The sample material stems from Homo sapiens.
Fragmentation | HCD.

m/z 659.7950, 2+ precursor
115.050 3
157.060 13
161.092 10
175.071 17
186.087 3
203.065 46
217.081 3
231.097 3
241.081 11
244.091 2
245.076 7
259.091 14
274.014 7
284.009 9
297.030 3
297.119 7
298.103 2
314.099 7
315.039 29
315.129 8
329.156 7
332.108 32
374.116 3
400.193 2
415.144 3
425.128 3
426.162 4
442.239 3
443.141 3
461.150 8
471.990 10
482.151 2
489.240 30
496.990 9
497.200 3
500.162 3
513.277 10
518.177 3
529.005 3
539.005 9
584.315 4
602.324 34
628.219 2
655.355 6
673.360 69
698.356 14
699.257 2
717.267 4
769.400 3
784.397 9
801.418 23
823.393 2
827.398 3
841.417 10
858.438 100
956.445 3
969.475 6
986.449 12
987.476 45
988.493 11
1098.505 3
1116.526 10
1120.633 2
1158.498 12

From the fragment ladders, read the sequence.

Taking the precursor at m/z 659.7950 with its charge of 2+, we get a neutral mass of 1317.575 Da.

From the C-terminus, the y series, with water plus one proton (19.018) as its origin:
y2 161.092: +142.074 = tentatively A + A
y? 489.240: +328.148 = residues left unassigned
y? 602.324: +113.084 = L/I
y? 673.360: +71.036 = A
y? 801.418: +128.058 = Q
y? 858.438: +57.020 = G
y? 987.476: +129.038 = E
y? 1116.526: +129.050 = E
Taking the last y ion from MH+ leaves 202.06 = a gap that may be D + S (this step gives no order)

Beginning at a proton (1.007), read the b ions from the N-terminus:
b2 203.065: +202.058 = a gap that may be A + M, or D + S (this step gives no order)
b3 332.108: +129.043 = E
b4 461.150: +129.042 = E
b5 518.177: +57.027 = G
b7 717.267: +199.090 = a gap that may be A + Q (this step gives no order)
b9 986.449: +269.182 = a gap that may be L/I + R (this step gives no order)
b11 1158.498: +172.049 = a gap that may be D + G (this step gives no order)
MH+ less water exceeds the last b ion by 142.07, corresponding to tentatively A + A

b 986.449 plus y 489.240 differs from the neutral mass plus two protons by 156.10 = R

What the steps support is <gap 202.058>EEGQALR<gap 172.049><gap 142.074>; they leave the rest open. Mass does not tell L from I, so L stands for either.

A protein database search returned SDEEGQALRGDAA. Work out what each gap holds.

Gap 202.058 -> SD (202.059)
Gap 172.049 -> GD (172.048)
Gap 142.074 -> AA (142.074)
The whole peptide comes to 1317.580 Da, against 1317.575 measured.

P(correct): 99%
Peak identities: 161.09 = y2, 175.07 = a2, 186.09 = internal-GQ, 203.07 = b2, 217.08 = internal-DE-28, 231.10 = internal-EE-28, 241.08 = internal-EE-18, 244.09 = internal-GDA, 245.08 = internal-DE, 259.09 = internal-EE, 314.10 = b3-18, 315.13 = y4-18, 329.16 = internal-RGD, 332.11 = b3, 374.12 = internal-DEE, 400.19 = internal-RGDA, 442.24 = internal-LRGD, 443.14 = b4-18, 461.15 = b4, 489.24 = y5, 500.16 = b5-18, 518.18 = b5, 584.32 = y6-18, 602.32 = y6, 628.22 = b6-18, 655.36 = y7-18, 673.36 = y7, 699.26 = b7-18, 717.27 = b7, 784.40 = y8-17, 801.42 = y8, 841.42 = y9-17, 858.44 = y9, 969.48 = y10-18, 986.45 = b9, 987.48 = y10, 1098.51 = y11-18, 1116.53 = y11, 1158.50 = b11